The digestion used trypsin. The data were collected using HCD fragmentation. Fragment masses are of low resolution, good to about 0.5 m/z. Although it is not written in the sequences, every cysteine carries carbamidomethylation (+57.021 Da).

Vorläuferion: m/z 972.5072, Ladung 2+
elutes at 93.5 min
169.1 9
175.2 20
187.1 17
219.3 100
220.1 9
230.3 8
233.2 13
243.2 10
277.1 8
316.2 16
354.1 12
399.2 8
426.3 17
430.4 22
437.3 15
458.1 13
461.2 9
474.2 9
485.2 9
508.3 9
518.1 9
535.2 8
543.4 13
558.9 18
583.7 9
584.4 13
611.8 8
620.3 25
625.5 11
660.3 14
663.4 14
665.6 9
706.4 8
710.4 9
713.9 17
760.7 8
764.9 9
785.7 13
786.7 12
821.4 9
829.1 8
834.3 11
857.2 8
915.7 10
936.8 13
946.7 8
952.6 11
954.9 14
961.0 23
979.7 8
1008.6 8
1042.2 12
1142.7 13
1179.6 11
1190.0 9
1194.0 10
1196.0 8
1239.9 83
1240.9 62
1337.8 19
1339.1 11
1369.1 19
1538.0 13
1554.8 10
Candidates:
* FLEGEEPTQQELIAAIR (confidence 0.99)
Theoretical neutral mass: 1943.0000 Da | Explained intensity: 27% | Backbone bonds with an ion: 7 of 16 | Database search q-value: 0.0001 | Protein: Elongation factor G (fusA, Q9RXK5) | Protein positions: 238-254 | Organism: Deinococcus radiodurans | Neutral mass: 1943.000 Da
Ions assigned: y1 175.2, y4 430.4, y5 543.4, y7 785.7, y10 1142.7, y11 1239.9, y14 1554.8, b2-H2O 243.2, a2 233.2, y11 M+1 1240.9